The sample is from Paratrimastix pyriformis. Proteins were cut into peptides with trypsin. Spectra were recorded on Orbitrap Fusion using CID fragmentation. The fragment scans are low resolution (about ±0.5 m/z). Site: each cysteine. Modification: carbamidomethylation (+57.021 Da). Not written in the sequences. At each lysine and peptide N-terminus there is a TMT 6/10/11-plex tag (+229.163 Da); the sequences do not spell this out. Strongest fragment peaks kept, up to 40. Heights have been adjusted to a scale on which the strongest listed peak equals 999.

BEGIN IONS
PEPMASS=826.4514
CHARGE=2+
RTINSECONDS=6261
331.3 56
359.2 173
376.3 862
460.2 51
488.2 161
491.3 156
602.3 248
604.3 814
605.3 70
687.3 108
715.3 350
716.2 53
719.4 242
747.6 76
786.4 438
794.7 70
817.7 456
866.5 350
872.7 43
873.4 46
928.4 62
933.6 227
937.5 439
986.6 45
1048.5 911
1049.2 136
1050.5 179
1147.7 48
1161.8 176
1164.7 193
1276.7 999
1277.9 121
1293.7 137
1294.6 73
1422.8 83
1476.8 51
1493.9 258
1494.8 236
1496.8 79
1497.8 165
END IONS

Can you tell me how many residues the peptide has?
Number of residues: 10.

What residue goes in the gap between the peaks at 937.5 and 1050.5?
Taking the difference yields 113.0, in agreement with leucine or isoleucine (L/I), residue mass 113.1.

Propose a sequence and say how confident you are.
* EENLAFDIDK (firm)

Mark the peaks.
331.3,a1
359.2,b1
376.3,y1
460.2,a2
488.2,b2
491.3,y2
602.3,b3
604.3,y3
605.3,y3 isotope
687.3,a4
715.3,b4
716.2,b4 isotope
719.4,y4
786.4,b5
817.7,precursor-H2O²⁺
866.5,y5
933.6,b6
937.5,y6
1048.5,b7
1050.5,y7
1147.7,y8-NH3
1161.8,b8
1164.7,y8
1276.7,b9
1277.9,b9 isotope
1293.7,y9
1294.6,y9 isotope